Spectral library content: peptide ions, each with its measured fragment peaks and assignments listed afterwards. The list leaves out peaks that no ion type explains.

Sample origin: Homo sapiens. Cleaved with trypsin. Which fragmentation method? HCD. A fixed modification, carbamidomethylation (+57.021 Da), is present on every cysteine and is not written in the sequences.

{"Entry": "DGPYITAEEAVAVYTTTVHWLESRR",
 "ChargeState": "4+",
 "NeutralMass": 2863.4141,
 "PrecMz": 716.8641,
 "peak_mz": [136.075, 143.117, 171.113, 173.092, 175.118, 201.086, 252.097, 270.108, 405.175, 433.170, 546.253, 592.320, 642.841, 693.365, 765.890, 766.385, 774.896, 824.431, 829.431, 851.437, 859.949, 909.483, 945.002, 976.421, 1009.522, 1047.463, 1074.046, 1109.562, 1160.086],
 "i": [20, 7, 6, 10, 18, 7, 6, 8, 14, 10, 8, 7, 13, 34, 6, 8, 100, 72, 6, 9, 100, 33, 22, 7, 14, 11, 11, 10, 6],
 "assignment": ["Imm-Y", "internal AV-CO", "internal AV", "internal TA", "y1", "internal AE", "b3-H2O", "b3", "a4", "b4", "b5", "y9++", "y10++", "y11++", "y12-H2O++", "y12-NH3++", "y12++", "y13++", "y6-NH3", "y14-NH3++", "y14++", "y15++", "y16++", "b9", "y17++", "b10", "y18++", "y19++", "y20++"]}
Conf.: 99%

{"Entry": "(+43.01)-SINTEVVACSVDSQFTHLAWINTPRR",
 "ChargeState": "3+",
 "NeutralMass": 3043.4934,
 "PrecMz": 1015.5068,
 "peak_mz": [175.119, 198.087, 216.097, 226.118, 228.134, 231.097, 327.129, 345.139, 358.171, 441.208, 444.207, 459.218, 471.766, 507.284, 570.250, 588.261, 687.328, 863.957, 921.475, 971.008, 1086.030, 1094.536, 1121.544, 1130.053, 1171.080, 1179.589, 1220.604, 1229.123, 1285.132, 1293.642, 1294.145, 1344.167, 1392.681, 1401.191],
 "i": [33, 13, 28, 33, 16, 8, 14, 12, 19, 33, 12, 34, 10, 15, 47, 17, 9, 100, 9, 9, 15, 40, 11, 91, 15, 87, 9, 69, 15, 29, 56, 27, 15, 22],
 "assignment": ["y1", "internal NT-H2O", "internal NT", "b2-H2O", "internal IN", "internal TE", "internal NTE-H2O", "internal NTE", "b3", "b4-H2O", "internal NTEV", "b4", "y7++", "y8++", "b5-H2O", "b5", "b6", "y14++", "y15++", "y16++", "y18-NH3++", "y18++", "y19-NH3++", "y19++", "y20-NH3++", "y20++", "y21-NH3++", "y21++", "y22-NH3++", "y22++", "y22++ isotope", "y23++", "y24-NH3++", "y24++"]}
Conf.: 99%

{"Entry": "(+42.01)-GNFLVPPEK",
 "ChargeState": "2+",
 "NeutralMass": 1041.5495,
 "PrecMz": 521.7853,
 "peak_mz": [120.082, 129.103, 130.087, 147.114, 169.135, 195.114, 197.130, 199.109, 214.084, 227.104, 233.166, 258.146, 261.161, 276.158, 324.158, 333.158, 355.200, 361.153, 373.211, 452.253, 470.264, 474.238, 551.322, 569.333, 682.417],
 "i": [25, 5, 3, 5, 3, 3, 4, 3, 33, 6, 3, 5, 3, 2, 8, 41, 4, 48, 25, 15, 100, 8, 3, 18, 7],
 "assignment": ["Imm-F", "y1-H2O", "y1-NH3", "y1", "internal VP-CO", "internal PP", "internal VP", "internal PE-CO", "b2", "internal PE", "internal FL-CO", "y2-H2O", "internal FL", "y2", "internal PPE", "a3", "y3-H2O", "b3", "y3", "y4-H2O", "y4", "b4", "y5-H2O", "y5", "y6"]}
Conf.: 99%